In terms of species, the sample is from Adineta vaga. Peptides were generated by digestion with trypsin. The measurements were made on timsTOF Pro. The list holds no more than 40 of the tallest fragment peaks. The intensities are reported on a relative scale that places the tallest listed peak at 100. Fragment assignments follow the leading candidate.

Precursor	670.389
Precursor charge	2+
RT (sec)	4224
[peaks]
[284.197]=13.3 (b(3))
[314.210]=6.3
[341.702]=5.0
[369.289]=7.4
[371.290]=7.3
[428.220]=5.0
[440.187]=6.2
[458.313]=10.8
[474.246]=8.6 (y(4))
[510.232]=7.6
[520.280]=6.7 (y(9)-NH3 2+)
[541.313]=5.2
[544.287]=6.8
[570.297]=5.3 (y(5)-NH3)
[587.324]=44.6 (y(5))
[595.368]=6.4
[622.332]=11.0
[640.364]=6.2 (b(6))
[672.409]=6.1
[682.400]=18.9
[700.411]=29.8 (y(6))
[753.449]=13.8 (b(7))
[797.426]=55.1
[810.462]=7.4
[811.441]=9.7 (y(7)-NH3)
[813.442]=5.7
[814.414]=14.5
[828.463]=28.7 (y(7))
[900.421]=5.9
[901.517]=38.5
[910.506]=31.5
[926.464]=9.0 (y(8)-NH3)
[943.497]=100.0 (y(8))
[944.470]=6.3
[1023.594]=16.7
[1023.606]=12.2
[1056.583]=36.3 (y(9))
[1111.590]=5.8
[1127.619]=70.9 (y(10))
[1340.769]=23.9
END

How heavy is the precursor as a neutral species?
1338.763 Da, which is the difference m/z − 1.00728 multiplied by 2.

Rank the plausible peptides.
LVAIDQLLNNAR
Match confidence: very high
Probable co-eluting peptide: GLFIIDSHGILR (2+, m/z 670.89): 595.368: y(5), 682.400: y(6), 797.426: y(7), 910.506: y(8), 1023.594: y(9)